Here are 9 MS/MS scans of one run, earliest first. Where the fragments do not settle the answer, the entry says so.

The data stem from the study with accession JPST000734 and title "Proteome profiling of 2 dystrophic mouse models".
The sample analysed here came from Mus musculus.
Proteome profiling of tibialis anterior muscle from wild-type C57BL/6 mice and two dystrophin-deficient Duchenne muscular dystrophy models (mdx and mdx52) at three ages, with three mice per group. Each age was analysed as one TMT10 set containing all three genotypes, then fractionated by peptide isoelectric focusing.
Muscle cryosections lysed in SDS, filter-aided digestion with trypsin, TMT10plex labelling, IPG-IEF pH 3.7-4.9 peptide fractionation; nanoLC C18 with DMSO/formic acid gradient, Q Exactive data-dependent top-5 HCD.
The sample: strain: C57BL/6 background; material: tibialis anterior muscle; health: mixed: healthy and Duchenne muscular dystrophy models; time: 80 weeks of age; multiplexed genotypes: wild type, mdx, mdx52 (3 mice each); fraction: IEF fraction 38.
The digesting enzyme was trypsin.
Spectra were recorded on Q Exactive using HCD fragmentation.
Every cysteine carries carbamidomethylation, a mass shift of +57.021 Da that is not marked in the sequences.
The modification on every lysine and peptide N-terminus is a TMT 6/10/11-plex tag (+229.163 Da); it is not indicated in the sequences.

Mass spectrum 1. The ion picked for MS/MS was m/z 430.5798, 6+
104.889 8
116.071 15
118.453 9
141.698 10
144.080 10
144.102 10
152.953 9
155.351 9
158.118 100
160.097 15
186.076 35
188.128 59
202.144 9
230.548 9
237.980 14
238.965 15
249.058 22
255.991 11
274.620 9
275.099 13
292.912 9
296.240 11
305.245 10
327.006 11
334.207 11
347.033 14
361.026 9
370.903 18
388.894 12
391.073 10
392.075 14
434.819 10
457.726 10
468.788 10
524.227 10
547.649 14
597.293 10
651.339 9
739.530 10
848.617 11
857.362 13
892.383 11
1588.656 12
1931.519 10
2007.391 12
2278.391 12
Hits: no reliable match

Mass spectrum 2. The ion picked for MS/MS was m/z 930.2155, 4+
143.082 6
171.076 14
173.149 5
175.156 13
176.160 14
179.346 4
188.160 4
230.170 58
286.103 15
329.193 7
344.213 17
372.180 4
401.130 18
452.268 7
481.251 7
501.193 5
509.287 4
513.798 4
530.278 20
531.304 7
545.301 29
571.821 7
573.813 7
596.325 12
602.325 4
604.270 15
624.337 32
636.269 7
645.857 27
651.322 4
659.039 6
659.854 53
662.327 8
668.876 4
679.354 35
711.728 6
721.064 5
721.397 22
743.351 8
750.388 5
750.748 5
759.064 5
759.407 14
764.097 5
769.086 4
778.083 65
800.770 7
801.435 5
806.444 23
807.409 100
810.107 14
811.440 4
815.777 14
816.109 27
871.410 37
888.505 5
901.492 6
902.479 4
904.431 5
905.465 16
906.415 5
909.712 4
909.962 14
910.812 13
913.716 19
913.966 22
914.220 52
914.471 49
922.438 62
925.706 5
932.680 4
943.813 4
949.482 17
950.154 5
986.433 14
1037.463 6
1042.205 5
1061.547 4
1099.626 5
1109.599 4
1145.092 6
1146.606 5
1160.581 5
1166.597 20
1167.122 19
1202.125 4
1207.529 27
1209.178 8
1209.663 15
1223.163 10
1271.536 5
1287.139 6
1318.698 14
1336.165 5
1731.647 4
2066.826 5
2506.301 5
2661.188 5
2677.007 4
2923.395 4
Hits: unidentified

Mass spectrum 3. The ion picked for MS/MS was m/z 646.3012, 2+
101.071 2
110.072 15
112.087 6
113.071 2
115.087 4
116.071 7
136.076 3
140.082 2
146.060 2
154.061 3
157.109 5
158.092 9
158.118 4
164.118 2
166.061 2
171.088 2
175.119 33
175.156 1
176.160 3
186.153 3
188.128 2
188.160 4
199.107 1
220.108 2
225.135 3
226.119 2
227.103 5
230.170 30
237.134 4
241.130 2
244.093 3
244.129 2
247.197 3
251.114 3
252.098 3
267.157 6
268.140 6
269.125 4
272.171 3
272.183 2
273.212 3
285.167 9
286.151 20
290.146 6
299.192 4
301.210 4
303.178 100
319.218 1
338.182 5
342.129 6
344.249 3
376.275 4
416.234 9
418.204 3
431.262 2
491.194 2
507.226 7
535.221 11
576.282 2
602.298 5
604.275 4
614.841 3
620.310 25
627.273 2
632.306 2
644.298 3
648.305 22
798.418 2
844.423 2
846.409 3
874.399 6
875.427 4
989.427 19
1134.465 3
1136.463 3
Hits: no peptide assigned

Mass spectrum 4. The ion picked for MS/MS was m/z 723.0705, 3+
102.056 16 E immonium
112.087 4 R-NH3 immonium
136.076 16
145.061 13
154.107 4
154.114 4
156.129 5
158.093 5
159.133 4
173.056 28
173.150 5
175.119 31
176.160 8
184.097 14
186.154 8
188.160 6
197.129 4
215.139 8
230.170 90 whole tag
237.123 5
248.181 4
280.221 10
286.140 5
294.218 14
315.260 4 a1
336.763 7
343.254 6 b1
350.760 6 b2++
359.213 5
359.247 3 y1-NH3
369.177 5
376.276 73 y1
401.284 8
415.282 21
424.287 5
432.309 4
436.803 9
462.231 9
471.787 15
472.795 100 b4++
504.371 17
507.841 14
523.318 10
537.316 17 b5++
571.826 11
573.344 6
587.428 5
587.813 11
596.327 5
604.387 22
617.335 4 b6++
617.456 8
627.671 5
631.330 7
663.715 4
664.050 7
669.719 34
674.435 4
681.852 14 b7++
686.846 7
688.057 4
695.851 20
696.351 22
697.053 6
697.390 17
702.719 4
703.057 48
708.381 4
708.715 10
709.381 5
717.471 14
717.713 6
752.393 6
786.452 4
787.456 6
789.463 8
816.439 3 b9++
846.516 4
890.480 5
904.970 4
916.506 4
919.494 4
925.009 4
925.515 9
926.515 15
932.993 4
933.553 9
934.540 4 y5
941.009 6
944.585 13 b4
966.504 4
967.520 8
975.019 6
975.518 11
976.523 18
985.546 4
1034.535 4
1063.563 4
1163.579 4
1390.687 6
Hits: {"LKDEECERLCK": "low"}

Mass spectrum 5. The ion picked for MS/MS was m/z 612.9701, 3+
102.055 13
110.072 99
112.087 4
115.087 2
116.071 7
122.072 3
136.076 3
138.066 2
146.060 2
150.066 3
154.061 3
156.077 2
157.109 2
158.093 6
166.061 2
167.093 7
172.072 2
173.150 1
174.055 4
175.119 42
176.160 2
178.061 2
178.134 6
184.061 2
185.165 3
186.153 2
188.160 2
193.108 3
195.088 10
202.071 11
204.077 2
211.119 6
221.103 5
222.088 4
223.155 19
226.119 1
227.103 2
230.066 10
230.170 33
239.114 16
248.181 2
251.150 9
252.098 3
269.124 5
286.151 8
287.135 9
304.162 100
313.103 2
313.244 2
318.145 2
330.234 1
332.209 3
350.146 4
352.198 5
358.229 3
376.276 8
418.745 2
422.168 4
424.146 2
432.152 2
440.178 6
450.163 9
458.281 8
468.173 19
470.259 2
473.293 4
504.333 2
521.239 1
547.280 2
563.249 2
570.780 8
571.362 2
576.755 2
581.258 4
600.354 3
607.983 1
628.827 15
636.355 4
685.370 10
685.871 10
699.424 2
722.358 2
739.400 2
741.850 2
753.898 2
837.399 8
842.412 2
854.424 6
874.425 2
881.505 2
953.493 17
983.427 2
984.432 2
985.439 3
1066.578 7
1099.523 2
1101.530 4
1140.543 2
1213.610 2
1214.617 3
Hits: no confident match

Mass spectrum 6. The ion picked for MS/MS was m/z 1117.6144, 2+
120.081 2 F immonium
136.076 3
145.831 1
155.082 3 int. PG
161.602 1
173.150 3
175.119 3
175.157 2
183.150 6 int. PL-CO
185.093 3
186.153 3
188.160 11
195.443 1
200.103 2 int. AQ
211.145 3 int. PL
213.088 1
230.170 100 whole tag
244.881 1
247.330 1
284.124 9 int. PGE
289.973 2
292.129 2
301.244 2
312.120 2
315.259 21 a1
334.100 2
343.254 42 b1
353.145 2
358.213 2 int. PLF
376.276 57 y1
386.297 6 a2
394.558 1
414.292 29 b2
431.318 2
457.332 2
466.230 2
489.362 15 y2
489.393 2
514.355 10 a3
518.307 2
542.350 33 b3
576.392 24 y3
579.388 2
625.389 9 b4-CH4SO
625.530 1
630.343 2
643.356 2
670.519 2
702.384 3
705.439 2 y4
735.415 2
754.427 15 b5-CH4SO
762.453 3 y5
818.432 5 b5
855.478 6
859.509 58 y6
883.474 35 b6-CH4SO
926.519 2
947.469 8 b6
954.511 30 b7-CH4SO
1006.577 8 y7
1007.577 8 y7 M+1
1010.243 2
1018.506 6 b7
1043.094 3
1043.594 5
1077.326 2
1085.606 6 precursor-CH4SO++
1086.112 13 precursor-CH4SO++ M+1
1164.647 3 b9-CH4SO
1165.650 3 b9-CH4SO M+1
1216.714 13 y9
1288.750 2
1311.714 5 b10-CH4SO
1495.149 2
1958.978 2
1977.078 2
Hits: {"LAQM[Oxidation]EEAPLFPGESIK": "very high"}

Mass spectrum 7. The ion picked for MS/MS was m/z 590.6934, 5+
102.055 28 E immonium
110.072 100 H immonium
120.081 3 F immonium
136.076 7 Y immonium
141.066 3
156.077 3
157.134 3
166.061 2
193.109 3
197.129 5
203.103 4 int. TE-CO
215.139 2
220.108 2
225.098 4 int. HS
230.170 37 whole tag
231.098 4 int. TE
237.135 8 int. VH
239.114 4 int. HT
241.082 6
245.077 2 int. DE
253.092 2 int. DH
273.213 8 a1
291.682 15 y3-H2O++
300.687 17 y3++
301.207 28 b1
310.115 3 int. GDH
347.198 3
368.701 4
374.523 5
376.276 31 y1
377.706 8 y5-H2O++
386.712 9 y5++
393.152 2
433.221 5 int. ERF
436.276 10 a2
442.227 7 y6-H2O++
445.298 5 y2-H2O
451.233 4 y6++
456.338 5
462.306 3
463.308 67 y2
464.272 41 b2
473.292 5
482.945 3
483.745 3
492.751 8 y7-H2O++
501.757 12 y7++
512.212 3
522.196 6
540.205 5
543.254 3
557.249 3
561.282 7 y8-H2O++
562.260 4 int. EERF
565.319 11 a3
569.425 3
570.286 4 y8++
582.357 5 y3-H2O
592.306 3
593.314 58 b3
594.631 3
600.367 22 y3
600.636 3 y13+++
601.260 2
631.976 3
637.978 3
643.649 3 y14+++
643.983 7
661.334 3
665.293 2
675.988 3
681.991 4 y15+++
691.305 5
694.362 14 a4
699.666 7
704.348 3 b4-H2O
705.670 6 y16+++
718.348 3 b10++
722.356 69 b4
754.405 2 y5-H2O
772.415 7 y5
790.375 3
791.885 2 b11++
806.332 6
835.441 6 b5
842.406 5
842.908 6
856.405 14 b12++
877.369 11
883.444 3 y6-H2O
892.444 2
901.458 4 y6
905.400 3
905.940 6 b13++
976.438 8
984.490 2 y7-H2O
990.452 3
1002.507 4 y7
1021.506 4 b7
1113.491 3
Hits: {"AYEEIADEERFEVHTEGDHSK": "very high"}

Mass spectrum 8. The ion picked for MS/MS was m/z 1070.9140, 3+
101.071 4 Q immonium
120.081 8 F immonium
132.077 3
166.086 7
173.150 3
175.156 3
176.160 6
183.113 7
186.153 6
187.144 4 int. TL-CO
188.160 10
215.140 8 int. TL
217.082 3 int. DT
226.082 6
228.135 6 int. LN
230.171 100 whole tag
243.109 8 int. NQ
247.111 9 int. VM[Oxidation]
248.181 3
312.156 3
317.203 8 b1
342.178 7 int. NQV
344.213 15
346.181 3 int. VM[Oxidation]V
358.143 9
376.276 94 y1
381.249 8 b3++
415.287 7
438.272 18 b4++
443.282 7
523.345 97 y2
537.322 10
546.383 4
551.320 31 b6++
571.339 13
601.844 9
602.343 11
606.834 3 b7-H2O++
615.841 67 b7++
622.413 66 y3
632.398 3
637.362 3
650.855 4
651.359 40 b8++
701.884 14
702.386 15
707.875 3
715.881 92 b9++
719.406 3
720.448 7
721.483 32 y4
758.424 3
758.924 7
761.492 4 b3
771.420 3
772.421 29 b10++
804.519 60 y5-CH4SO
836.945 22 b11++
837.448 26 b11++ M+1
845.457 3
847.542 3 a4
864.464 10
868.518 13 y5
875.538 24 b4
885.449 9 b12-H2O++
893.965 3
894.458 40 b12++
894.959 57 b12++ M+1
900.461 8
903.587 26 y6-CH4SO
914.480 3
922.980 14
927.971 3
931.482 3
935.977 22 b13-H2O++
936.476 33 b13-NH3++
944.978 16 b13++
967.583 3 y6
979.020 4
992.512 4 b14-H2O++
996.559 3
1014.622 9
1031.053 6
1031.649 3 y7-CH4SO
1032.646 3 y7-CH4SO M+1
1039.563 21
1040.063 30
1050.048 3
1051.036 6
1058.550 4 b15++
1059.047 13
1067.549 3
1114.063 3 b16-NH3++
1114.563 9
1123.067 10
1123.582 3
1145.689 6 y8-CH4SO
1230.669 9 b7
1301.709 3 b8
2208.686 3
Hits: {"SSKNPEEAELEDTLNQVM[Oxidation]VVFK": "very high"}

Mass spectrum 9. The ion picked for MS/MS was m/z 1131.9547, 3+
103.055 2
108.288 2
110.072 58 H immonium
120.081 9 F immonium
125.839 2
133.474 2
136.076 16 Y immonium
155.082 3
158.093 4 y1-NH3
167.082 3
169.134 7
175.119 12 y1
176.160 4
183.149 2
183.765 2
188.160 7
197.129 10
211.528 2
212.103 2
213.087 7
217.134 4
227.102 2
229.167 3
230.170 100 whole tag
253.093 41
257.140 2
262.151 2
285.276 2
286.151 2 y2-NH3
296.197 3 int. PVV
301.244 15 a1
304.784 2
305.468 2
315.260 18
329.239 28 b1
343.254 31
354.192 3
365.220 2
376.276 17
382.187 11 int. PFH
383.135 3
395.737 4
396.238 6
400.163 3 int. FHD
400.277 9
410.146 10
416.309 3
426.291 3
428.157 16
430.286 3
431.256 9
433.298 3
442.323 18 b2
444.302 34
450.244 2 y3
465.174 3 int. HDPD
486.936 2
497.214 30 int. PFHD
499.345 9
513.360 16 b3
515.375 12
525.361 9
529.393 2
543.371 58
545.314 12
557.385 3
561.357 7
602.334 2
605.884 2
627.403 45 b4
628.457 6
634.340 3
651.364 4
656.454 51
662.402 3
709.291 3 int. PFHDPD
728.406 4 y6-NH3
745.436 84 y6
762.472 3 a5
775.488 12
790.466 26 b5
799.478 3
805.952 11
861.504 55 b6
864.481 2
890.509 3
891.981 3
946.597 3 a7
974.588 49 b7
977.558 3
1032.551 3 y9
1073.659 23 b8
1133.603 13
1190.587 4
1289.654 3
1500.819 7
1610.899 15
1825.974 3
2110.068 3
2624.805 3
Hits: {"VIANYALVPFHDPDIGPVTLTADPVVFQR": "high"}